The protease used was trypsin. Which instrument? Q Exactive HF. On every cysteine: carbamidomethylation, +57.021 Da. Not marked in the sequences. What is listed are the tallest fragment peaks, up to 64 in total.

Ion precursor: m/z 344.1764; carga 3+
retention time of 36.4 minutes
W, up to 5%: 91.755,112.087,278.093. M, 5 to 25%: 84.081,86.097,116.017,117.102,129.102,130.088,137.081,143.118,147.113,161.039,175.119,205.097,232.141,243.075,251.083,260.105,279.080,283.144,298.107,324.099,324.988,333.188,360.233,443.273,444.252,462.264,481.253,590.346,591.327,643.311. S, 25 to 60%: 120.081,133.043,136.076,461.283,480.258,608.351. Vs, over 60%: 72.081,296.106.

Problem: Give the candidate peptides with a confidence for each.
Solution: VCYFTGRK (99%)

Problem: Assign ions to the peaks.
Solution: 72.081 (imm(V)), 296.106 (CY-28 internal), 608.351 (y5), 136.076 (imm(Y)), 461.283 (y4), 120.081 (imm(F)), 133.043 (imm(C(cam))), 360.233 (y3), 84.081 (imm(K-17)), 129.102 (y1-18), 324.099 (CY internal), 260.105 (b2), 590.346 (y5-18), 444.252 (y4-17), 147.113 (y1), 443.273 (y4-18), 137.081 (imm(Y) 13C), 591.327 (y5-17), 130.088 (y1-17), 112.087 (imm(R-17))

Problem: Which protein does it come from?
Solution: Large ribosomal subunit protein bL28 (rpmB, P66155), residues 4 to 11.

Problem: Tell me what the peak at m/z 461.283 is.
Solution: The ion y4 accounts for m/z 461.283: the last 4 residues (TGRK), charge 1+.